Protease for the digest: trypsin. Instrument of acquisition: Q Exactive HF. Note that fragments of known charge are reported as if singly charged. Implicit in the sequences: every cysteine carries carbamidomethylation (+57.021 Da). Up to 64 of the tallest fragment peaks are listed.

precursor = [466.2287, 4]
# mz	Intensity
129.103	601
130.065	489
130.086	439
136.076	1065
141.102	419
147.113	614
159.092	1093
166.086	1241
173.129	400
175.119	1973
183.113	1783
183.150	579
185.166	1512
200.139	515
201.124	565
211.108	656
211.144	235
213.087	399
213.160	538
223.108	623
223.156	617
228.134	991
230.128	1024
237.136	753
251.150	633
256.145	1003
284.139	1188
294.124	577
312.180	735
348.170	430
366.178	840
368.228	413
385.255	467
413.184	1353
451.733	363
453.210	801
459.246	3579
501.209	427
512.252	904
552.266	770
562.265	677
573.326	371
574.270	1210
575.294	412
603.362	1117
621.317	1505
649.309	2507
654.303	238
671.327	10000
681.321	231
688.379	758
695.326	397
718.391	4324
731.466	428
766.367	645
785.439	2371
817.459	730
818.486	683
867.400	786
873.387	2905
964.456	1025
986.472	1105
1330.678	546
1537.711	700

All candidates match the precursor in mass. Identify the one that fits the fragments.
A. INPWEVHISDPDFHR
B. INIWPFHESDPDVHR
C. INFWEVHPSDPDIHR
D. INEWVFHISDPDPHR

It's A: INPWEVHISDPDFHR. A count of matched b and y ions gives 11 for A, 3 for B, 4 for C and 4 for D.

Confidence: 99%
Peaks accounted for: immonium W (159.092); y1 (175.119); a2 (200.139); b2-NH3 (211.108); b2 (228.134); y3++ (230.128); y2 (312.180); internal-EVH-H2O (348.170); internal-EVH (366.178); internal-PWE (413.184); internal-HISD (453.210); y3 (459.246); internal-PWEV (512.252); y9++ (562.265); y4 (574.270); internal-PWEVH (649.309); y5-NH3 (654.303); y5 (671.327); y7 (873.387); y8 (986.472); y12 (1537.711)